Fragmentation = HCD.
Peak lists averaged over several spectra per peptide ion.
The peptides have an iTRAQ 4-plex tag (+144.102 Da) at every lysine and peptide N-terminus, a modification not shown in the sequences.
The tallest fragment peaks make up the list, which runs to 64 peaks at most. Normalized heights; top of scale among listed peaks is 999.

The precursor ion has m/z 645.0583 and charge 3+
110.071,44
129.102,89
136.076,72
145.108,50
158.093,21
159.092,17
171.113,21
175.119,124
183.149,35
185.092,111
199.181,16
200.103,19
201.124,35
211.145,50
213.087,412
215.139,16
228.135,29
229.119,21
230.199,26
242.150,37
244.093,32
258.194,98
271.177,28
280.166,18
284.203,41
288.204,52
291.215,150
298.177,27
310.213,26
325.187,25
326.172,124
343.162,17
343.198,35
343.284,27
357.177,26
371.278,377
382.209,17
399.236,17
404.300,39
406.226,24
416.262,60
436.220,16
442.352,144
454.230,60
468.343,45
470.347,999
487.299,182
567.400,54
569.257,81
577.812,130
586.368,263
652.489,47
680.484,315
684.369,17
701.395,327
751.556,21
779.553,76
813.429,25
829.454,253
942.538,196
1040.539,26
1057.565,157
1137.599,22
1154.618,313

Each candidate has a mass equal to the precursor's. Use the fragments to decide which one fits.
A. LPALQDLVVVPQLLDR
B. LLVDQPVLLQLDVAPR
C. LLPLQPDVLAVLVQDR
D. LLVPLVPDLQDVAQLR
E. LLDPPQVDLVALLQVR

D fits best.

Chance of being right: 0.99
Peak labels: 145.108 is intact tag | 158.093 is y1-NH3 | 171.113 is int. VA | 175.119 is y1 | 183.149 is int. PL-CO | 185.092 is int. PD-CO | 200.103 is int. AQ | 201.124 is int. DL-CO | 211.145 is int. PL | 213.087 is int. PD | 229.119 is int. DL | 230.199 is a1 | 242.150 is int. LQ | 244.093 is int. QD | 258.194 is b1 | 271.177 is y2-NH3 | 288.204 is y2 | 310.213 is int. LVP | 326.172 is int. PDL | 343.162 is int. QDV | 343.284 is a2 | 357.177 is int. DLQ | 371.278 is b2 | 399.236 is y3-NH3 | 406.226 is y7-H2O++ | 416.262 is y3 | 442.352 is a3 | 454.230 is int. PDLQ | 470.347 is b3 | 487.299 is y4 | 567.400 is b4 | 569.257 is int. PDLQD | 577.812 is y10++ | 586.368 is y5 | 652.489 is a5 | 680.484 is b5 | 684.369 is y6-NH3 | 701.395 is y6 | 751.556 is a6 | 779.553 is b6 | 829.454 is y7 | 942.538 is y8 | 1040.539 is y9-NH3 | 1057.565 is y9 | 1137.599 is y10-NH3 | 1154.618 is y10